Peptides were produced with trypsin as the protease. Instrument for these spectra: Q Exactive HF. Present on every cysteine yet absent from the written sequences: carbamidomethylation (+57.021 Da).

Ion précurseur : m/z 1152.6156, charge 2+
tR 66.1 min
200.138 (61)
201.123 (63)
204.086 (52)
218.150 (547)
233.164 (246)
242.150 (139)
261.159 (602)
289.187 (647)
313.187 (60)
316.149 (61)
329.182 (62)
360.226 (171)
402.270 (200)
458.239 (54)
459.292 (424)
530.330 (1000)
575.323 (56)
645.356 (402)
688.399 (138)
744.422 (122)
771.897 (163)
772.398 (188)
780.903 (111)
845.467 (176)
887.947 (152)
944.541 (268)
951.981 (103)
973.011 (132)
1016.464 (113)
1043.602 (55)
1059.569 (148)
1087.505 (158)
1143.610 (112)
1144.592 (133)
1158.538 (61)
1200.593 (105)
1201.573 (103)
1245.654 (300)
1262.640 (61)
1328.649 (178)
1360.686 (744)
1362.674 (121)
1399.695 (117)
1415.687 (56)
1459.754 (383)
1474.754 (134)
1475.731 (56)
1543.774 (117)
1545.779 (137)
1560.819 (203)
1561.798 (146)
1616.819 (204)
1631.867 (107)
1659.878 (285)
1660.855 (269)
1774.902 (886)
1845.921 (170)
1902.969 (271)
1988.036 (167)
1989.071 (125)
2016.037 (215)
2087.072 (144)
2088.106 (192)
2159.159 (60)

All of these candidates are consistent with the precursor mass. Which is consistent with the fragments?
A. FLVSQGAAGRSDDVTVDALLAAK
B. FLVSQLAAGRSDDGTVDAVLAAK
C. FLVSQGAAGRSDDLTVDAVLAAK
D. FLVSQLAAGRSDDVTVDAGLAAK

Option D: FLVSQLAAGRSDDVTVDAGLAAK. Per candidate, the matched b and y ions number 11 for A, 20 for B, 11 for C and 32 for D.

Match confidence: almost certain
Labelled peaks:
200.138,y2-H2O
201.123,y2-NH3
218.150,y2
233.164,a2
242.150,internal QL
261.159,b2
289.187,y3
313.187,internal QLA
316.149,internal DVT
329.182,internal SQL
360.226,b3
402.270,y4
459.292,y5
530.330,y6
575.323,b5
645.356,y7
688.399,b6
744.422,y8
771.897,b15-H2O++
772.398,b15-NH3++
780.903,b15++
845.467,y9
887.947,b17++
944.541,y10
951.981,b19++
973.011,y20++
1043.602,b10
1059.569,y11
1143.610,parent-H2O++
1245.654,b12
1360.686,b13
1459.754,b14
1474.754,y15
1543.774,b15-NH3
1545.779,y16
1560.819,b15
1616.819,y17
1631.867,a16
1659.878,b16
1774.902,b17
1845.921,b18
1902.969,b19
1988.036,a20
2016.037,b20
2087.072,b21